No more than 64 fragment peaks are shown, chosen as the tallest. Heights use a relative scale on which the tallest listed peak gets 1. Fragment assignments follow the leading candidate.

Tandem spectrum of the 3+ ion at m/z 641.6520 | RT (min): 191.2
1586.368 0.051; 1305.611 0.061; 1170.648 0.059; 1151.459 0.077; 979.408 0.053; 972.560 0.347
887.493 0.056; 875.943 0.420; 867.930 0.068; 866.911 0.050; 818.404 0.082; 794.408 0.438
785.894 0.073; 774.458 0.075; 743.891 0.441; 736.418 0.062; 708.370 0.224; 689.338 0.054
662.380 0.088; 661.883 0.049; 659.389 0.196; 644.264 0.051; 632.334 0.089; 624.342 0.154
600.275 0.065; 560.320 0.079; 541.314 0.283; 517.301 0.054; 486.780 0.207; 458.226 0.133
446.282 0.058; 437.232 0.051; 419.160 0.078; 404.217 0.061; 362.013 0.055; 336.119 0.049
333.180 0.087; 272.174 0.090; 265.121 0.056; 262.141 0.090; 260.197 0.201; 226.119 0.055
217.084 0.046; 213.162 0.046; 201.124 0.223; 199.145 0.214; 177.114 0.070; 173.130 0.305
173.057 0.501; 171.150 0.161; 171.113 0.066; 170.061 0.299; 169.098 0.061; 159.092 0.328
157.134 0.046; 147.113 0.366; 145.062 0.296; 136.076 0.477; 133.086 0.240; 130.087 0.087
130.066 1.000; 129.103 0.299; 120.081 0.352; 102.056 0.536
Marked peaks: 102.056 immonium E | 129.103 y1-H2O | 130.087 y1-NH3 | 136.076 immonium Y | 145.062 a1 | 147.113 y1 | 159.092 immonium W | 173.057 b1 | 213.162 internal-IV | 260.197 y2 | 265.121 internal-YT | 336.119 b2 | 419.160 b3-H2O | 446.282 y3 | 560.320 y4 | 659.389 y5 | 708.370 y12++ | 743.891 y13++ | 785.894 y14-NH3++ | 794.408 y14++ | 875.943 y15++ | 887.493 y7 | 1151.459 b10
Top hit: [+43.0058]-EYTAGREADDIVNWLK, 99%
Elemental formula: C84H127N23O29; Precursor error: +8.9 ppm; Explained intensity: 49%; Source protein: Protein disulfide-isomerase (P4HB, P07237); Position in protein: 115-130; Species: Homo sapiens; Observed mass: 1921.934 Da

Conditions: Origin (species): Homo sapiens. Experimental condition: method: Q Exactive, LC-MS/MS. Enzyme: trypsin. Fragmentation method: HCD.